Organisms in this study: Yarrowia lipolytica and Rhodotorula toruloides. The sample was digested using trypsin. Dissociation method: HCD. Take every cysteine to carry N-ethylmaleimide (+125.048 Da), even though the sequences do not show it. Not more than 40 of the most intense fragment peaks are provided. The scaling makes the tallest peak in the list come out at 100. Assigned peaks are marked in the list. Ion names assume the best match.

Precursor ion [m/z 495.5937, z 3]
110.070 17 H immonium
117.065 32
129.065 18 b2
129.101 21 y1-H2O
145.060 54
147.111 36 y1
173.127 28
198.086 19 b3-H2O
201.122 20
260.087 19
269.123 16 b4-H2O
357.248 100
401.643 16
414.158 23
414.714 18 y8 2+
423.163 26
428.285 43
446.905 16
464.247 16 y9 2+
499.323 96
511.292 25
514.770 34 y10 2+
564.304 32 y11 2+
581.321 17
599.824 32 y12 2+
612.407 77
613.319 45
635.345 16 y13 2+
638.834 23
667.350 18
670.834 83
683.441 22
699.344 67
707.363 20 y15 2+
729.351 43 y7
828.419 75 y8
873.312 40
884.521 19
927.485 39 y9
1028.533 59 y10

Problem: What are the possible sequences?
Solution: AGSAAVTVVDSHSGVK 99%
Probably co-isolated: SGDGM[+15.9949]HNSALAAPLK, charge 3, m/z 495.58; its peaks: 145.060 -> b2, 260.087 -> b3, 357.248 -> y3, 428.285 -> y4, 499.323 -> y5, 612.407 -> y6, 683.441 -> y7, 873.312 -> b9, 884.521 -> y9